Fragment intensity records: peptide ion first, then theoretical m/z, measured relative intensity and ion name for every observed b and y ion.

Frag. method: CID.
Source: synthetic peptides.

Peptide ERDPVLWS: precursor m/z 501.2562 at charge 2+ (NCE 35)
292.129	170	y2
401.178	10	b3
405.213	40	y3
448.735	999	b7++
597.299	80	b5
710.383	300	b6
896.462	20	b7

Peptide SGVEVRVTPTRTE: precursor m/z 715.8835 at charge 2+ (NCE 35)
244.129	30	b3
249.108	20	y2
373.172	40	b4
405.209	10	y3
414.732	20	b8++
472.240	50	b5
480.267	30	y8++
506.257	20	y4
529.801	999	y9++
591.833	360	b11++
594.323	40	y10++
603.310	230	y5
628.341	310	b6
642.357	190	b12++
643.857	60	y11++
672.367	50	y12++
704.357	110	y6
727.410	40	b7
803.426	240	y7
828.457	240	b8
925.510	20	b9
1026.558	60	b10

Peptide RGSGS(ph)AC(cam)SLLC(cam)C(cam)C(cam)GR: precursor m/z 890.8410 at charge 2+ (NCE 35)
301.162	100	b3
358.183	90	b4
378.628	20	b7++
392.171	150	y3
422.144	20	b8++
469.704	70	y7++
478.686	50	b9++
525.182	100	b5
535.228	80	b10++
552.202	140	y4
596.219	20	b6
615.244	180	b11++
628.754	90	y10++
695.259	70	b12++
712.232	470	y5
740.764	70	y12++
756.249	110	b7
775.274	170	b13++
784.280	130	y13++
803.785	120	b14++
812.790	90	y14++
825.316	649	y6
843.281	999	b8
938.401	230	y7
956.366	50	b9
1025.432	120	y8
1069.450	300	b10
1185.463	250	y9
1229.480	120	b11
1256.500	669	y10
1389.511	60	b12
1423.499	20	y11
1480.520	30	y12
1549.542	40	b13
1567.552	210	y13
1606.563	50	b14